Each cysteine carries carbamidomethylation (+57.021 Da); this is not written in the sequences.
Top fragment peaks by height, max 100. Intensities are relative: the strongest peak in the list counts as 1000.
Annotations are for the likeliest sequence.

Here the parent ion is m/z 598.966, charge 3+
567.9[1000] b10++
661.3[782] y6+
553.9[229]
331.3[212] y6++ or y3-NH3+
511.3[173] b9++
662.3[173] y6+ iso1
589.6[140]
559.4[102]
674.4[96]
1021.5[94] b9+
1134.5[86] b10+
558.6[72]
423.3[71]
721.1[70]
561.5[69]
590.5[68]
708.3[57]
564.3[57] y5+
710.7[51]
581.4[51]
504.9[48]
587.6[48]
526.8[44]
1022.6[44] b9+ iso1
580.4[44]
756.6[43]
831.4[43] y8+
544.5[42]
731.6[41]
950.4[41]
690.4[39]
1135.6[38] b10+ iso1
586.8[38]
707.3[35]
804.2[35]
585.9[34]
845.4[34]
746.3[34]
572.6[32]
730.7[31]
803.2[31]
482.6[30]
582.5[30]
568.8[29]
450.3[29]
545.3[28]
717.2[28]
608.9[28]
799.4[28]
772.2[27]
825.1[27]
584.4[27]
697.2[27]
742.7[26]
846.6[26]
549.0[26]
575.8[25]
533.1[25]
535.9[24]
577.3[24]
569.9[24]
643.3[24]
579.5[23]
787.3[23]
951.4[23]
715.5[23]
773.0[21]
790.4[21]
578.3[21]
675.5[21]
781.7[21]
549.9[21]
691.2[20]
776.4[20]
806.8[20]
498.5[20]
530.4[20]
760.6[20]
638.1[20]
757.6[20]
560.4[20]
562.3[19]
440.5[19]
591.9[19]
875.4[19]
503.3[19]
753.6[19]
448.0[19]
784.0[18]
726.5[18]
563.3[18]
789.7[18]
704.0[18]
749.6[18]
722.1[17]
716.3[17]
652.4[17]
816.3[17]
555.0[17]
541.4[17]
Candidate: LDHDIIQEGIPSESNK
P(correct): 0.99
PTMs: none; Chemical formula: C76H123N21O29; Theoretical neutral mass: 1793.8796 Da; Cleavages seen: 4 of 15; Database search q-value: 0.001

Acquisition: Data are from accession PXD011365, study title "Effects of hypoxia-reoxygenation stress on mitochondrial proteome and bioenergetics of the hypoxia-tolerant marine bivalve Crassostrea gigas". The sample is from Magallana gigas. Sample details: material: gill mitochondria; extract: phosphoprotein-enriched mitochondrial proteins. The protease here was trypsin. MS2 resolution: low (0.5 m/z tolerance).